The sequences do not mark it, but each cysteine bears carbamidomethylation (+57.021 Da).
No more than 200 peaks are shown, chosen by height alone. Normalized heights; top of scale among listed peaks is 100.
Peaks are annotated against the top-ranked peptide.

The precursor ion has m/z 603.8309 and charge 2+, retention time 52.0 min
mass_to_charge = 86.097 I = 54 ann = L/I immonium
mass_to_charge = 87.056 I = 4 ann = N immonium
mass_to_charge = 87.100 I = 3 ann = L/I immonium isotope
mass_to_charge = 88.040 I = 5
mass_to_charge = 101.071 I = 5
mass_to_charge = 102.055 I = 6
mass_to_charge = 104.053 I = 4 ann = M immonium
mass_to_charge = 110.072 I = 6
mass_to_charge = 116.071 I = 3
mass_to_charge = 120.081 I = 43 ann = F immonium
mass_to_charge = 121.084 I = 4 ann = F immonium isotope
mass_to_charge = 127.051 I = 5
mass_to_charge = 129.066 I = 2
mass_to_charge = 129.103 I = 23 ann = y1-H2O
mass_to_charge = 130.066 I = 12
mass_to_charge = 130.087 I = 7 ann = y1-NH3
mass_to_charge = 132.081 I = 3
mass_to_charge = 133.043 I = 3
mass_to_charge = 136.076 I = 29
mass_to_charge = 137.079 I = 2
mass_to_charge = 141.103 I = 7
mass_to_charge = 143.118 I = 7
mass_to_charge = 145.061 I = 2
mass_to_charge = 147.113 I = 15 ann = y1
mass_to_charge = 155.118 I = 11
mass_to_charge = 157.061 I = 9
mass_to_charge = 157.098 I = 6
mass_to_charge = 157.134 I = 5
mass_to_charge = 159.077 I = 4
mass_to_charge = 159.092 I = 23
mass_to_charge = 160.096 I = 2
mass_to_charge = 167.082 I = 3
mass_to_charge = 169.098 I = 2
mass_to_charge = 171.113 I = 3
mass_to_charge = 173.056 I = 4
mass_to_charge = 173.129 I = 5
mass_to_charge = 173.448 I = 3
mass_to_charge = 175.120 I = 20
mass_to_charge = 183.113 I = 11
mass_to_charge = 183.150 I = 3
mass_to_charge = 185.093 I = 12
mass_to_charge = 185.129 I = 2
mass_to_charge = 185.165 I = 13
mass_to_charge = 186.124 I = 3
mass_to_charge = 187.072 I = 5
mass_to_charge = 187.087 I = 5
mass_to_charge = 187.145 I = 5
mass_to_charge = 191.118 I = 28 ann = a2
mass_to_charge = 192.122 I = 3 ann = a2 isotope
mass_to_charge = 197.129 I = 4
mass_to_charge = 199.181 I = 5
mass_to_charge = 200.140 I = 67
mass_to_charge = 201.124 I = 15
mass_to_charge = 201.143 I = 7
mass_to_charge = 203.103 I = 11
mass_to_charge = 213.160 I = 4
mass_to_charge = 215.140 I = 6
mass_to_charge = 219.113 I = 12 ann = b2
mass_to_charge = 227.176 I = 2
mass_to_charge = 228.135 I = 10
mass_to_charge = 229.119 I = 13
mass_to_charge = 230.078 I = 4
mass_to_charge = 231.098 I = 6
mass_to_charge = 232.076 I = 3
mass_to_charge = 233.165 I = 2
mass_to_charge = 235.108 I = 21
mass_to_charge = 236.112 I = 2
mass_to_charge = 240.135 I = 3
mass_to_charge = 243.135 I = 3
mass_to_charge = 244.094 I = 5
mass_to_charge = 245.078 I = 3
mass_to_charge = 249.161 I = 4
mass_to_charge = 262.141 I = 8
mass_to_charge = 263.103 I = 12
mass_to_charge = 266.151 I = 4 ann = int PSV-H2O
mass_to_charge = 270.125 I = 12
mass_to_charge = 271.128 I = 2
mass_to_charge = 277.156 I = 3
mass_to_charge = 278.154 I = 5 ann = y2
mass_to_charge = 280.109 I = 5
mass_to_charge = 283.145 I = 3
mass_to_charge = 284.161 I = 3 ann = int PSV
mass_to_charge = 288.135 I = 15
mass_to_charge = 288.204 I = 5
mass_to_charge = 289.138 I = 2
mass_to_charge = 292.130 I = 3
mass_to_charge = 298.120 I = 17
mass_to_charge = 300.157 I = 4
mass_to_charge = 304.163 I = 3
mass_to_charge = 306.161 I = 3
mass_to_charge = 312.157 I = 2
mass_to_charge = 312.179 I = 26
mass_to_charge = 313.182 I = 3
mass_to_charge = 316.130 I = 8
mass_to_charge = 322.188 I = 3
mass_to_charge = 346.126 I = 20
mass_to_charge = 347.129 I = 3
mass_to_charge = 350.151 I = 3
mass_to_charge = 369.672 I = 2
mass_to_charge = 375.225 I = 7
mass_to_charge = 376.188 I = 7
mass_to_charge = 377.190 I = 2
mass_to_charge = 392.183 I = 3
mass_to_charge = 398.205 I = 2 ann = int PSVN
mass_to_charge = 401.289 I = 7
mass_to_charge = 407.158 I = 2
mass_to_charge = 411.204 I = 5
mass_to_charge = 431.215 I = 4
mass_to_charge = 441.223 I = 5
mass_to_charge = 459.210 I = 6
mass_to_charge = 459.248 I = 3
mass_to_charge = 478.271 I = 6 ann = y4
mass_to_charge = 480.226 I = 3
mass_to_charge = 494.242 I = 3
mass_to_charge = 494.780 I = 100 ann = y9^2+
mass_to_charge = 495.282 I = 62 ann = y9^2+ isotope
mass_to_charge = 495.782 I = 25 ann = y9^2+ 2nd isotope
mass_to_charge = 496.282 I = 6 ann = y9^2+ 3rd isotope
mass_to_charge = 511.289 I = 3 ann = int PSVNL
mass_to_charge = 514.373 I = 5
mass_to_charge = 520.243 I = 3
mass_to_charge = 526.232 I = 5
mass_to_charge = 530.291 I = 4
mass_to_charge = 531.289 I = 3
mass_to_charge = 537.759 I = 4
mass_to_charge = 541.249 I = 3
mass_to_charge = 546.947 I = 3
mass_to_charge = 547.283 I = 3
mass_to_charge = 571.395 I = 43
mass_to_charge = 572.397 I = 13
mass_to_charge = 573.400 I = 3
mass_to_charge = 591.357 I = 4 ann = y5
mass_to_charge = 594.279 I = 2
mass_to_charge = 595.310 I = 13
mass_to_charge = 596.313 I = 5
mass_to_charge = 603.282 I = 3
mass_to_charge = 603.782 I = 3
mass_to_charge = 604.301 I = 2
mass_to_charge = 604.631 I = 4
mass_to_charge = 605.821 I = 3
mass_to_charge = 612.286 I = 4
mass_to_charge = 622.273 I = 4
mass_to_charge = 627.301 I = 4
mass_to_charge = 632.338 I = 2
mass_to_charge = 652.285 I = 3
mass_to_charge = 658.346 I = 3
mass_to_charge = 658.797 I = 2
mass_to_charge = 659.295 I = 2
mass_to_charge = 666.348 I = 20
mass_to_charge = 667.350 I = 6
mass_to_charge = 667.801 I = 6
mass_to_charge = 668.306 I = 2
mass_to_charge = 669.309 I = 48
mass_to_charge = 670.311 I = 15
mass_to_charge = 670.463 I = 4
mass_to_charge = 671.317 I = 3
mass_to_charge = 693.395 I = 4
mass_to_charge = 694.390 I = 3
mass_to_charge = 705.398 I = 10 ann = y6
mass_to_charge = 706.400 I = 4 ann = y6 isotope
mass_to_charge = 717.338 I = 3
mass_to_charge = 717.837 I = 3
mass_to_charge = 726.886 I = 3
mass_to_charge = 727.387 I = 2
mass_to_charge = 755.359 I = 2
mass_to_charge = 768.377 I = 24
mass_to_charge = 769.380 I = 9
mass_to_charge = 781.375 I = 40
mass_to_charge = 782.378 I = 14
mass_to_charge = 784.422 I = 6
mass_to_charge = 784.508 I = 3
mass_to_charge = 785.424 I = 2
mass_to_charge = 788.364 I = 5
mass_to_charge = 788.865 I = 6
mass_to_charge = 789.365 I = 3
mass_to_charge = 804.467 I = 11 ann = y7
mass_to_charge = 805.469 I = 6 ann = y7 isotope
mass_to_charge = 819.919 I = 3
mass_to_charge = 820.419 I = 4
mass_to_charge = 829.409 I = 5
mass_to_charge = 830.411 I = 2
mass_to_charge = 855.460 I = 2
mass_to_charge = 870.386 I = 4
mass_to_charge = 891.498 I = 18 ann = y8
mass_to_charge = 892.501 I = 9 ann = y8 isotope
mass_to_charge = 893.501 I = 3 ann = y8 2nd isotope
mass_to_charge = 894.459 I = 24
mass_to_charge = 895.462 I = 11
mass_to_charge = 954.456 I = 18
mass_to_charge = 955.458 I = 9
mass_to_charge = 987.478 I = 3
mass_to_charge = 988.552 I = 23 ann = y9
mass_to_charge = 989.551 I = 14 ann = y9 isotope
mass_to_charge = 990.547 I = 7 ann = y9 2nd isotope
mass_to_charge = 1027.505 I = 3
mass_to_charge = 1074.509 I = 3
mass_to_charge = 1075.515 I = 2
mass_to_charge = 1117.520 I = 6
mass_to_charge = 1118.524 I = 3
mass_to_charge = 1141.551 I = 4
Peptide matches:
1) FAPSVNLSIMK (very high, 99%)
Molecular formula: C55H91N13O15S
Monoisotopic mass: 1205.6478 Da
Share of listed intensity explained: 31%
Cleavages seen: 8 of 10
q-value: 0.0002
Measured neutral mass: 1205.647 Da

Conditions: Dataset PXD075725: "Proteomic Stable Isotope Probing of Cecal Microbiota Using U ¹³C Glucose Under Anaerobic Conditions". The protease used was trypsin. Acquisition details: instrument Orbitrap Fusion Lumos, fragmentation HCD.